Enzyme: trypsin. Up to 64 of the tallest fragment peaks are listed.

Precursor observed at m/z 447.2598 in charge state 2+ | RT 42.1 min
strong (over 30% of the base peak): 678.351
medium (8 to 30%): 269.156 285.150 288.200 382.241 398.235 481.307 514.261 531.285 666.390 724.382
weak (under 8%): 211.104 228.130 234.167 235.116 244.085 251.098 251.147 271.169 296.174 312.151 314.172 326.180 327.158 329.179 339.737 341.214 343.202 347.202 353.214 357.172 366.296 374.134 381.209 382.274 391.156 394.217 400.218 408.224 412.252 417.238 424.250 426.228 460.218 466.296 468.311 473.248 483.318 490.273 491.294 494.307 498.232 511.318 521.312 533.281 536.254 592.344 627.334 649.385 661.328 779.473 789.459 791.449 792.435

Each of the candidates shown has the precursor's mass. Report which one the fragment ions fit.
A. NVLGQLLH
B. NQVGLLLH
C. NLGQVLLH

It's C: NLGQVLLH. Looking at matched b and y ions, we get 3 for A, 3 for B and 7 for C.

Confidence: very high, 99%
What each peak is:
269.156 → y2
382.241 → y3
481.307 → y4
666.390 → y6
779.473 → y7
228.130 → b2
285.150 → b3
251.147 → y2-H2O
592.344 → y5-NH3
211.104 → b2-NH3
341.214 → internal QVL
398.235 → internal LGQV